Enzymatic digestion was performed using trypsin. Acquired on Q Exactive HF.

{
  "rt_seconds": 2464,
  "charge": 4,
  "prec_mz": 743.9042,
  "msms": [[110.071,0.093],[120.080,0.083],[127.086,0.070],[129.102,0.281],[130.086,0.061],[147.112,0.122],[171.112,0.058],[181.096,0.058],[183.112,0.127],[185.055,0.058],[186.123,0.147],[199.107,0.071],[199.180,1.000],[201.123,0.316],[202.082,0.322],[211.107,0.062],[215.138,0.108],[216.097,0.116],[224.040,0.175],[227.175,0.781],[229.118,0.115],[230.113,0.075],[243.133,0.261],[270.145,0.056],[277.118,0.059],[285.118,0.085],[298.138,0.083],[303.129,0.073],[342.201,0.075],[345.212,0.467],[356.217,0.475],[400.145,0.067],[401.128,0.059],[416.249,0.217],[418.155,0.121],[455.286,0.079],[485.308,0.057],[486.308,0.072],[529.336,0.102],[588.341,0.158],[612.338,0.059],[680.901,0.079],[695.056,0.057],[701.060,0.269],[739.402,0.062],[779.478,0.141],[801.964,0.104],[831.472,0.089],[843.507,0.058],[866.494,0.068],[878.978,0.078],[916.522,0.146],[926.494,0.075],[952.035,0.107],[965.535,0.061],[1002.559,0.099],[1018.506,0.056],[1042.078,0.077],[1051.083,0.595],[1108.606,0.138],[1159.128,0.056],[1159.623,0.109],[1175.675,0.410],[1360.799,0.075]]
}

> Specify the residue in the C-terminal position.
K = lysine.

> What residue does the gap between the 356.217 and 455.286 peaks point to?
A residue mass of 99.068, that of valine (V), matches the observed gap of 99.069.

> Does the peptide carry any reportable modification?
None.

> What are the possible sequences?
ILEVSNTDPTATQLEGKPLADHLLAPTK
Conf.: 0.99
Other contenders: -

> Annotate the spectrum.
immonium H (110.07); y1-H2O (129.10); y1-NH3 (130.09); y1 (147.11); internal-PT-CO (171.11); internal-PT-H2O (181.10); internal-GK (186.12); internal-PT (199.11); a2 (199.18); internal-EV-CO (201.12); internal-SN (202.08); internal-EV-H2O (211.11); internal-LE-CO (215.14); internal-NT (216.10); b2 (227.18); internal-EV (229.12); internal-TQ (230.11); internal-LE (243.13); internal-PTA (270.15); internal-SNT-H2O (285.12); internal-SNT (303.13); internal-LEV (342.20); y3 (345.21); b3 (356.22); y4 (416.25); internal-SNTD (418.16); b4 (455.29); y5 (529.34); y11++ (588.34); internal-PTATQL (612.34); y13++ (680.90); y20+++ (701.06); y21+++ (739.40); y7 (779.48); y15++ (801.96); y17++ (916.52); y18++ (952.04); y9 (965.54); y19++ (1002.56); y20-H2O++ (1042.08); y20++ (1051.08); y21++ (1108.61); y22++ (1159.13); y22++ 13C (1159.62); y11 (1175.68); y13 (1360.80)

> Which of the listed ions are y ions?
y1, y3, y4, y5, y7, y9, y11, y13, y15, y17, y18, y19, y20, y21 and y22.